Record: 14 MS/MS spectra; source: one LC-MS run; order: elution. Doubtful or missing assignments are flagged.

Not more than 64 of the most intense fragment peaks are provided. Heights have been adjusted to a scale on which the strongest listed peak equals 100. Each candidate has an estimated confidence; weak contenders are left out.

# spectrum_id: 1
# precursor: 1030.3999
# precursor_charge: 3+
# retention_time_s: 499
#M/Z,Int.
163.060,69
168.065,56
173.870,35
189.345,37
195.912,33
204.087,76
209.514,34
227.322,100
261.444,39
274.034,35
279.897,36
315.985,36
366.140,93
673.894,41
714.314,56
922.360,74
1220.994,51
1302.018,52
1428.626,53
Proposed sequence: no peptide assigned

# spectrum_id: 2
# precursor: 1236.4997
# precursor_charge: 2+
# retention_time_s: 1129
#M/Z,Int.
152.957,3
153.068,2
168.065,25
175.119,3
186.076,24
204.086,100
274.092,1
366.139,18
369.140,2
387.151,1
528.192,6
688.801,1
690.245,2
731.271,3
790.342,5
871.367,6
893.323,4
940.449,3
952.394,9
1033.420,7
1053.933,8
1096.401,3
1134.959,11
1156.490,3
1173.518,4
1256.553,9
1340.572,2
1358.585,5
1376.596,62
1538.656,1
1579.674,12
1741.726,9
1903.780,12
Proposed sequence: EEQYN[Glycan:HexNAc4Hex3]STFR (prob. 0.90)
Modified residues: an N-glycan of composition HexNAc4Hex3 on N5
Formula: C100H154N18O54
Precursor error: -0.4 ppm
Matched peaks:
HexNAc-2H2O: 168.065
y1: 175.119
HexNAc-H2O: 186.076
HexNAc: 204.086
HexHexNAc: 366.139
b3-H2O: 369.140
b3: 387.151
Hex2HexNAc: 528.192
Y1(2+): 688.801
Y2(2+): 790.342
Y3(2+): 871.367
Y4(2+): 952.394
Y5(2+): 1033.420
Y0: 1173.518
Y1: 1376.596
Y2: 1579.674
Y3: 1741.726
Y4: 1903.780

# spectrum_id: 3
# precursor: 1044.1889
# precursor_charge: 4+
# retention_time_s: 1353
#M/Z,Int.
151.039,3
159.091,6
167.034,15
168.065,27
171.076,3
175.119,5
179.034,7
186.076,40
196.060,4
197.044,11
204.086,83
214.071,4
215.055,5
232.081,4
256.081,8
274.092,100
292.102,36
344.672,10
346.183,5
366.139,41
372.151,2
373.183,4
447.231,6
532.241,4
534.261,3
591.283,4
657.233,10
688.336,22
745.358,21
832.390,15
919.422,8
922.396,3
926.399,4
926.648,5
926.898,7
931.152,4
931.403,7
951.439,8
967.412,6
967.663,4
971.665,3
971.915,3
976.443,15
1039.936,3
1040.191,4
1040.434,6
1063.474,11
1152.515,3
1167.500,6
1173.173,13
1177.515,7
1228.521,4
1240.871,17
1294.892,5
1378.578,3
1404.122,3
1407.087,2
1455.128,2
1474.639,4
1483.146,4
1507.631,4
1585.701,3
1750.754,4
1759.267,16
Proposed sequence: GGSTSYGTGSETESPRNPSSAGSWNSGSSGPGSTGNR with O-linked sugar of composition HexNAc1Hex1NeuAc1 (+656.228 Da) (unlocalised) (prob. 0.90)
Matched peaks:
imm W: 159.091
HexNAc-2H2O: 168.065
y1: 175.119
HexNAc-H2O: 186.076
HexNAc: 204.086
NeuAc-H2O: 274.092
NeuAc: 292.102
y7(2+): 344.672
y3: 346.183
HexHexNAc: 366.139
b5-H2O: 372.151
y8(2+): 373.183
y4: 447.231
y12(2+): 532.241
y5: 534.261
y6: 591.283
HexHexNAcNeuAc: 657.233
y7: 688.336
y8: 745.358
y9: 832.390
y10: 919.422
b19(2+): 926.898
y11: 976.443
y12: 1063.474
y24(2+): 1152.515
Y0(3+): 1173.173
y13: 1177.515
Y1(3+): 1240.871
b29-NH3(2+): 1378.578
y29(2+): 1404.122
b30-NH3(2+): 1407.087
y31-NH3(2+): 1474.639
y31(2+): 1483.146
Y0(2+): 1759.267

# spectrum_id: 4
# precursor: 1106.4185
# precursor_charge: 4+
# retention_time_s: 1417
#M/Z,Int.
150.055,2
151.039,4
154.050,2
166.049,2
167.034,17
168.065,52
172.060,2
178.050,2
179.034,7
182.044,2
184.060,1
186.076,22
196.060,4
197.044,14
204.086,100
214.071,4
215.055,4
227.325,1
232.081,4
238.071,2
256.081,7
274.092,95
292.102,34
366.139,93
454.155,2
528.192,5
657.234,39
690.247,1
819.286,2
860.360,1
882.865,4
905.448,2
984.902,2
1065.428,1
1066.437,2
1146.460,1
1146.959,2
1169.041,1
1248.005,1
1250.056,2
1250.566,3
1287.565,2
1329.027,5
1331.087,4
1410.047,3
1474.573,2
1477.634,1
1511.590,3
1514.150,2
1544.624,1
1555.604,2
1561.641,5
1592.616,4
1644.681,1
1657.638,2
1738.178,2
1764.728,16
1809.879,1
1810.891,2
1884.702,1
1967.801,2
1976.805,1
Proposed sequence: no confident match

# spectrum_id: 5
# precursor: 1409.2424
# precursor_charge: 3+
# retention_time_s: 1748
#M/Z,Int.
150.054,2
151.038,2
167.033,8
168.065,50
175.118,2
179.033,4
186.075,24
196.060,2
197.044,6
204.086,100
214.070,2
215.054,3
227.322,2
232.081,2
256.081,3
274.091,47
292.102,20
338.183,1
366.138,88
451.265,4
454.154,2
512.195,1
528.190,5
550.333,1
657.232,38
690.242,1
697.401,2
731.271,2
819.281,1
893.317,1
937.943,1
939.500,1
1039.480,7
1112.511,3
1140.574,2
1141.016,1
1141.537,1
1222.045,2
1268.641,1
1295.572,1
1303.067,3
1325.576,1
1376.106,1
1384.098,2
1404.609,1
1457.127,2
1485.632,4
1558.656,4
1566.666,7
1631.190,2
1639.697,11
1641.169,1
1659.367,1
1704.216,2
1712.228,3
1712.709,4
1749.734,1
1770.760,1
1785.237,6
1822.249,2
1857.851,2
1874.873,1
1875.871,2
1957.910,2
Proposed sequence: YNSQN[Glycan:HexNAc4Hex5Fuc1NeuAc2]QSNNQFVLYR (prob. 0.90)
Modified residues: an N-glycan of composition HexNAc4Hex5Fuc1NeuAc2 on N5
Formula: C171H265N31O92
Precursor error: +1.0 ppm
Matched peaks:
HexNAc-2H2O: 168.065
y1: 175.118
HexNAc-H2O: 186.075
HexNAc: 204.086
NeuAc-H2O: 274.091
NeuAc: 292.102
y2: 338.183
HexHexNAc: 366.138
y3: 451.265
HexHexNAcFuc: 512.195
Hex2HexNAc: 528.190
y4: 550.333
HexHexNAcNeuAc: 657.232
y5: 697.401
Y0(2+): 937.943
y7: 939.500
Y1(2+): 1039.480
Y1+Fuc(2+): 1112.511
y9: 1140.574
Y2(2+): 1141.016
Y3(2+): 1222.045
y10: 1268.641
Y4(2+): 1303.067
Y5(2+): 1384.098
Y0: 1874.873
Y0+i: 1875.871

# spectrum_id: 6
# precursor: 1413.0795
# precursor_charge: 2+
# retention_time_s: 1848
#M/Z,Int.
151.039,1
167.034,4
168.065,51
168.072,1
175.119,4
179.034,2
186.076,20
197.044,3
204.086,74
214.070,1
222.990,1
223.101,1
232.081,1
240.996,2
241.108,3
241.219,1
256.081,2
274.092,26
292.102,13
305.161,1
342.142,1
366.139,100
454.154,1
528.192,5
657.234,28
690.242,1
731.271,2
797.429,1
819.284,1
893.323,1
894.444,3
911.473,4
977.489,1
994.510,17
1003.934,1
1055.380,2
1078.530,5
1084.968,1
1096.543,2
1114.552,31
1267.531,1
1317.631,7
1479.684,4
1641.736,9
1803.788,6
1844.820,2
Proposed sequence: N[Glycan:HexNAc4Hex5NeuAc1]GSLFAFR (prob. 0.90)
Modified residues: an N-glycan of composition HexNAc4Hex5NeuAc1 on N1
Formula: C115H181N17O64
Precursor error: +0.5 ppm
Matched peaks:
HexNAc-2H2O: 168.065
y1: 175.119
HexNAc-H2O: 186.076
HexNAc: 204.086
NeuAc-H2O: 274.092
NeuAc: 292.102
y2-NH3: 305.161
HexHexNAc: 366.139
Hex2HexNAc: 528.192
HexHexNAcNeuAc: 657.234
y7: 797.429
Y0: 911.473
Y1: 1114.552
Y2: 1317.631
Y3: 1479.684
Y4: 1641.736
Y5: 1803.788

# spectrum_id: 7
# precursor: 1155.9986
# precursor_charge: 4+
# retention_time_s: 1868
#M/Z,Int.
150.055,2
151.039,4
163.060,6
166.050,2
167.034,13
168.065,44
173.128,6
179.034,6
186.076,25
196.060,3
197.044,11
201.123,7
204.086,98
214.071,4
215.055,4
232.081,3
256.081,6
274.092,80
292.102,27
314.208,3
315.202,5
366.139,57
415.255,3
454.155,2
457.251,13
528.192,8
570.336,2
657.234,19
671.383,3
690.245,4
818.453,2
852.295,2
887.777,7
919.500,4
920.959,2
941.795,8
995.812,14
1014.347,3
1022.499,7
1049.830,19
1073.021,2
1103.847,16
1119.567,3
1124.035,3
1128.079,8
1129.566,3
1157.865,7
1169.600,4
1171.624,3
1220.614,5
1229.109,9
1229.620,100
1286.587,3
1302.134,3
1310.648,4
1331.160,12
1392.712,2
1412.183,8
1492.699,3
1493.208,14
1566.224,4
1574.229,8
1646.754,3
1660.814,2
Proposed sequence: none found

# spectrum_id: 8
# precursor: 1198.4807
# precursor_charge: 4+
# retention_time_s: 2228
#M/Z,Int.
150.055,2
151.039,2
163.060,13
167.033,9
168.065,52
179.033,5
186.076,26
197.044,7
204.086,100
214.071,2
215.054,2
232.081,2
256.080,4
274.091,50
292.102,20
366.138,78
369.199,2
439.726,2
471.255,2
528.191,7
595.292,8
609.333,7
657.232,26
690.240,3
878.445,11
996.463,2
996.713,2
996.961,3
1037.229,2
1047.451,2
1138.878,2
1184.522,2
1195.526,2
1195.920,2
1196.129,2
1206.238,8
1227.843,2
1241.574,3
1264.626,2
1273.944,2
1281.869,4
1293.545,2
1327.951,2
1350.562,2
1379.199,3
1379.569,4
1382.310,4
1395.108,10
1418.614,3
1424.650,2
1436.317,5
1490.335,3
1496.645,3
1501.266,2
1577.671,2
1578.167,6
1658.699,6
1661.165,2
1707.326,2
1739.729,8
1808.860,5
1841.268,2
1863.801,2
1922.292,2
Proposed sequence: SPYYN[Glycan:HexNAc4Hex5NeuAc2]VSDEISFHC[Carbamidomethyl]YDGYTLR (prob. 0.90)
Modified residues: an N-glycan of composition HexNAc4Hex5NeuAc2 on N5 and carbamidomethylation on C14
Formula: C200H296N34O99S
Precursor error: +0.9 ppm
Matched peaks:
HexNAc-2H2O: 168.065
HexNAc-H2O: 186.076
HexNAc: 204.086
NeuAc-H2O: 274.091
NeuAc: 292.102
HexHexNAc: 366.138
Hex2HexNAc: 528.191
y5: 609.333
HexHexNAcNeuAc: 657.232
y8: 1047.451
y9: 1184.522
Y0(2+): 1293.545
Y1(2+): 1395.108
y11: 1418.614
Y2(2+): 1496.645
Y3(2+): 1577.671
Y3(2+)+i: 1578.167
Y4(2+): 1658.699
Y5(2+): 1739.729

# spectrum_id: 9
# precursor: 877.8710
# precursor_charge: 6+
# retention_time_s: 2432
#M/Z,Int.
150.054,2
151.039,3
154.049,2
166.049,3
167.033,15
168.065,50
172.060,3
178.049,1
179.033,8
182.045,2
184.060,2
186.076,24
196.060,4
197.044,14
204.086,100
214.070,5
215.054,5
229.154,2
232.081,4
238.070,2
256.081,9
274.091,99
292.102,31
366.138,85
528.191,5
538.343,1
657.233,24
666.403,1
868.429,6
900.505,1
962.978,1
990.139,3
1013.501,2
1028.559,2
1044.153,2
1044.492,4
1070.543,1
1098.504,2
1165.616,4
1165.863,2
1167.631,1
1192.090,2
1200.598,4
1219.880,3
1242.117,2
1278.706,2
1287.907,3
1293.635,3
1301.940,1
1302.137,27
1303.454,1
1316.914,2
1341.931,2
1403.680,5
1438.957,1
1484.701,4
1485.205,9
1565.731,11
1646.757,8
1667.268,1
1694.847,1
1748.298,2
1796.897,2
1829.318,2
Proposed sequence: FN[Glycan:HexNAc5Hex6NeuAc3]LTETSEAEIHQSFQHLLR with an M+1 precursor (prob. 0.90)
Modified residues: an N-glycan of composition HexNAc5Hex6NeuAc3 on N2
Formula: C215H338N38O113
Matched peaks:
HexNAc-2H2O: 168.065
HexNAc-H2O: 186.076
HexNAc: 204.086
NeuAc-H2O: 274.091
NeuAc: 292.102
HexHexNAc: 366.138
Hex2HexNAc: 528.191
y4: 538.343
HexHexNAcNeuAc: 657.233
y5: 666.403
Y1(3+): 868.429
y7: 900.505
y16(2+): 962.978
Y3(3+): 990.139
y17(2+): 1013.501
y8: 1028.559
Y4(3+): 1044.153
Y4(3+)+i: 1044.492
y9: 1165.616
Y0(2+): 1200.598
y10: 1278.706
Y1(2+): 1302.137
Y2(2+): 1403.680
Y3(2+): 1484.701
Y3(2+)+i: 1485.205
Y4(2+): 1565.731
Y5(2+): 1646.757
y14: 1694.847

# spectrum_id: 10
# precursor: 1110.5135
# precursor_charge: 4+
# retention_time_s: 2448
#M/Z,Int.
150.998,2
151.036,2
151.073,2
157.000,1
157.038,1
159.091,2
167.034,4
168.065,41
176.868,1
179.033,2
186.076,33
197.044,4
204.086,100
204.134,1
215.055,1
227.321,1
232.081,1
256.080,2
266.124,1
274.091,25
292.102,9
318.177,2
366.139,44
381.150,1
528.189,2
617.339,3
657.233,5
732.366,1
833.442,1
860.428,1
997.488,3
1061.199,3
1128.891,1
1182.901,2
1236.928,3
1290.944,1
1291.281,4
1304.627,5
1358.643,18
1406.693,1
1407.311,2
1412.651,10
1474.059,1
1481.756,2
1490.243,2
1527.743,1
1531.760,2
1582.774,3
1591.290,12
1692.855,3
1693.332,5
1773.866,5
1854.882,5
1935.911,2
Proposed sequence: EEQYNSTYRVVSVLTVLHQDWLNGK plus an N-glycan near 1461 Da; its composition is open (prob. 0.90)
Matched peaks:
imm W: 159.091
HexNAc-2H2O: 168.065
HexNAc-H2O: 186.076
HexNAc: 204.086
y2: 204.134
int. HQ: 266.124
y3: 318.177
HexHexNAc: 366.139
int. HQD: 381.150
Hex2HexNAc: 528.189
y5: 617.339
y6: 732.366
y7: 860.428
y8: 997.488
Y1(3+): 1061.199
Y2(3+): 1128.891
Y3(3+): 1182.901
Y4(3+): 1236.928
Y5(3+): 1290.944
Y5(3+)+i: 1291.281
Y1(2+): 1591.290
Y3(2+): 1773.866
Y4(2+): 1854.882
Y5(2+): 1935.911

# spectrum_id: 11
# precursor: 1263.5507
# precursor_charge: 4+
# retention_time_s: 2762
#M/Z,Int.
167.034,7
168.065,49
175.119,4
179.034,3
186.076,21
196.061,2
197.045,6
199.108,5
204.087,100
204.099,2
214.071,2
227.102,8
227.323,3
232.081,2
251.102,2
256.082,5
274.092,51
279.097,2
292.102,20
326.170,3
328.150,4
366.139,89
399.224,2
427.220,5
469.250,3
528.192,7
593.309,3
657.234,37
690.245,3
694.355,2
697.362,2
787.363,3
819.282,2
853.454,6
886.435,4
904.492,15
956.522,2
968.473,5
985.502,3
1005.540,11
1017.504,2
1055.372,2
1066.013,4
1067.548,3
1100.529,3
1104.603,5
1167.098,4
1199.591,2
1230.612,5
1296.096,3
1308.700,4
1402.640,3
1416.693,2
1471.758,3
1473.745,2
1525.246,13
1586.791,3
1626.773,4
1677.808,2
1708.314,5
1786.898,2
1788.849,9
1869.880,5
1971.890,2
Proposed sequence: AN[Glycan:HexNAc4Hex5NeuAc2]LSSQALQM[Oxidation]SLDYGFVTPLTSMSIR (prob. 0.90)
Modified residues: an N-glycan of composition HexNAc4Hex5NeuAc2 on N2 and oxidation on M10
Formula: C207H336N38O102S2
Precursor error: +0.4 ppm
Matched peaks:
HexNAc-2H2O: 168.065
y1: 175.119
HexNAc-H2O: 186.076
int. TP: 199.108
HexNAc: 204.087
int. DY-CO: 251.102
NeuAc-H2O: 274.092
int. DY: 279.097
NeuAc: 292.102
HexHexNAc: 366.139
int. PLTS: 399.224
Hex2HexNAc: 528.192
y5: 593.309
HexHexNAcNeuAc: 657.234
y6: 694.355
y8: 904.492
y9: 1005.540
y10: 1104.603
y12: 1308.700
y13: 1471.758
Y1(2+): 1525.246
y14: 1586.791
Y2(2+): 1626.773
y16: 1786.898
Y4(2+): 1788.849
Y5(2+): 1869.880

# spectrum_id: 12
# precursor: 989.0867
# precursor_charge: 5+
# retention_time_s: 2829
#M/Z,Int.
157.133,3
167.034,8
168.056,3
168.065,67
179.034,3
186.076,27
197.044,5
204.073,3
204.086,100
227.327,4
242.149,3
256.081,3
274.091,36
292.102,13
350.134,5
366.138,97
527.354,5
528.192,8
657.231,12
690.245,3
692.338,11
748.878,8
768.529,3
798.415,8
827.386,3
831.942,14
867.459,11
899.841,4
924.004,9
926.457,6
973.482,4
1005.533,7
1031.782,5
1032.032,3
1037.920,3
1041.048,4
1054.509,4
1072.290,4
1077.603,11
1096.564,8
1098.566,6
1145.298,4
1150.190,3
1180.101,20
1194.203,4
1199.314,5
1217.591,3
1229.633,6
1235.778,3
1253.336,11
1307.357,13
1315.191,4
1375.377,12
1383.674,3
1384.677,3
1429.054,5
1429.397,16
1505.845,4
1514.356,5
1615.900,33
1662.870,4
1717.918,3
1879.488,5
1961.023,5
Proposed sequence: unassigned

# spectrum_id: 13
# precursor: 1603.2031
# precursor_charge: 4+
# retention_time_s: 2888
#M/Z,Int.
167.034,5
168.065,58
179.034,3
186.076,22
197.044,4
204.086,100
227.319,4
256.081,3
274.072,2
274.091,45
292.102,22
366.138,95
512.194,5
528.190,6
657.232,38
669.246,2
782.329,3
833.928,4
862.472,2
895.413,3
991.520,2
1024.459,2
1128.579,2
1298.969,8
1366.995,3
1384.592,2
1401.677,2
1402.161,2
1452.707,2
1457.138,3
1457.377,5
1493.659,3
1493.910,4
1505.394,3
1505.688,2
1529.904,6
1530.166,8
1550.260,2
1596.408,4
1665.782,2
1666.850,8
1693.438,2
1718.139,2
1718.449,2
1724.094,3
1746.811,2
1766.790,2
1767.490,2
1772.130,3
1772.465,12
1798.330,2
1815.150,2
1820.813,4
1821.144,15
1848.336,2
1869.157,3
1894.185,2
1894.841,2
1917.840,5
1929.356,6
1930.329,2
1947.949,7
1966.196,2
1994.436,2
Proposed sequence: no reliable match

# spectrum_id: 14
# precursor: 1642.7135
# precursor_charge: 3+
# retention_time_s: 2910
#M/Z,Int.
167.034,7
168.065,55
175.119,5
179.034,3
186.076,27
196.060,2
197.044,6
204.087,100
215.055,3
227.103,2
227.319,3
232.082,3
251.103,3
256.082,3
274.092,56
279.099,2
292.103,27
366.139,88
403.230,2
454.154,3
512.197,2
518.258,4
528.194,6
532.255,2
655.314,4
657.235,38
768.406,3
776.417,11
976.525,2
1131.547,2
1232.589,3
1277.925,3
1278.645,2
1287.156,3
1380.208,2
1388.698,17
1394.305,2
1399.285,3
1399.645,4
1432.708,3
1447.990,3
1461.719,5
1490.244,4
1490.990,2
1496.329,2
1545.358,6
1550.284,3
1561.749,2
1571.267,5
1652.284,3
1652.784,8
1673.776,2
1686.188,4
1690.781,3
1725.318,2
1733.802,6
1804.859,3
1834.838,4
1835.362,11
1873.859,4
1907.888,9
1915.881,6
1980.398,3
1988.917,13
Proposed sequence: VTQN[Glycan:HexNAc4Hex5Fuc1NeuAc2]LTLIEESLTSEFIHDIDR with an M+2 precursor (prob. 0.90)
Modified residues: an N-glycan of composition HexNAc4Hex5Fuc1NeuAc2 on N4
Formula: C202H327N35O105
Matched peaks:
HexNAc-2H2O: 168.065
y1: 175.119
HexNAc-H2O: 186.076
HexNAc: 204.087
NeuAc-H2O: 274.092
NeuAc: 292.103
HexHexNAc: 366.139
y3: 403.230
HexHexNAcFuc: 512.197
y4: 518.258
Hex2HexNAc: 528.194
y5: 655.314
HexHexNAcNeuAc: 657.235
y6: 768.406
y9: 1131.547
y10: 1232.589
Y0(2+): 1287.156
Y1(2+): 1388.698
y12: 1432.708
Y1+Fuc(2+): 1461.719
Y2(2+): 1490.244
y13: 1561.749
Y3(2+): 1571.267
Y4(2+): 1652.284
Y4(2+)+i: 1652.784
y14-NH3: 1673.776
y14: 1690.781

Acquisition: Tissue samples come in paired C and N pieces from nine donors (G2–G10), possibly cancer and adjacent normal tissue. Plasma and RB samples were processed in triplicate with additional pretreatment variants (SMSC, RPR). Conditions of this sample: material: plasma. Digestion was done with trypsin. Acquired with HCD fragmentation.